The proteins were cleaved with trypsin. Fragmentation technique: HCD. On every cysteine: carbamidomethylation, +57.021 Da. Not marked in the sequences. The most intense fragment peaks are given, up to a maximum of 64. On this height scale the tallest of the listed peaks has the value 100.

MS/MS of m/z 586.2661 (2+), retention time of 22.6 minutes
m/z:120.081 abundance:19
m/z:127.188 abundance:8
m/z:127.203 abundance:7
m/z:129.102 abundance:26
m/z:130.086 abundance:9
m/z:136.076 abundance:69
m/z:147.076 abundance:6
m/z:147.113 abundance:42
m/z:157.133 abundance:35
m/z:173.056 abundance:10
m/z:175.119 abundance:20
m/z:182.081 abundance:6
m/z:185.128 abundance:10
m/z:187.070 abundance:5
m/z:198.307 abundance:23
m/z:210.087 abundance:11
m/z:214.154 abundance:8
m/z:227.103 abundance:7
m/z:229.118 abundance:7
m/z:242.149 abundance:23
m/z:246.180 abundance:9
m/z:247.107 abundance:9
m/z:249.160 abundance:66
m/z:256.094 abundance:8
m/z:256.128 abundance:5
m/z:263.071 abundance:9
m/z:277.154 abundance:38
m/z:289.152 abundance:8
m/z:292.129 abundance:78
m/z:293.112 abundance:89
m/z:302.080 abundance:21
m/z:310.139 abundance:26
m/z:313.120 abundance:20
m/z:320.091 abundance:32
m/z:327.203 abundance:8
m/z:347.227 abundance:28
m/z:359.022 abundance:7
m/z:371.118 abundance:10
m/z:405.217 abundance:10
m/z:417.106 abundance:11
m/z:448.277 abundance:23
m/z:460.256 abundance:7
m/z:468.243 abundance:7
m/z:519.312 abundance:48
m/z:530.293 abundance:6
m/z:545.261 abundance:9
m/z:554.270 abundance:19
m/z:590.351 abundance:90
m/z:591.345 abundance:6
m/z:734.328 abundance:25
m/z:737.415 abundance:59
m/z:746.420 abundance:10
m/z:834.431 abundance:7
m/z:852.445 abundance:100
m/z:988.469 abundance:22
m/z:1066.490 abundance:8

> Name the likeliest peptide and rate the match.
DGM(ox)DFAATTVK
Probability correct: 99%
Not ruled out: none

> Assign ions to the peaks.
147.113 [y1+]; 246.180 [y2+]; 347.227 [y3+]; 448.277 [y4+]; 519.312 [y5+]; 590.351 [y6+]; 737.415 [y7+]; 852.445 [y8+]; 173.056 [b2+]; 320.091 [b3+]; 129.102 [y1-H2O+]; 130.086 [y1-NH3+]; 834.431 [y8-H2O+]; 256.094 [b3-CH4SO+]; 302.080 [b3-H2O+]; 371.118 [b4-CH4SO+]; 417.106 [b4-H2O+]; 554.270 [precursor-CH4SO++]; 120.081 [Imm-F]

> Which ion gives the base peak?
The signal at m/z 852.445 is annotated y8+: the last 8 residues (DFAATTVK), charge 1+.

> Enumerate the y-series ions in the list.
y1, y2, y3, y4, y5, y6, y7 and y8.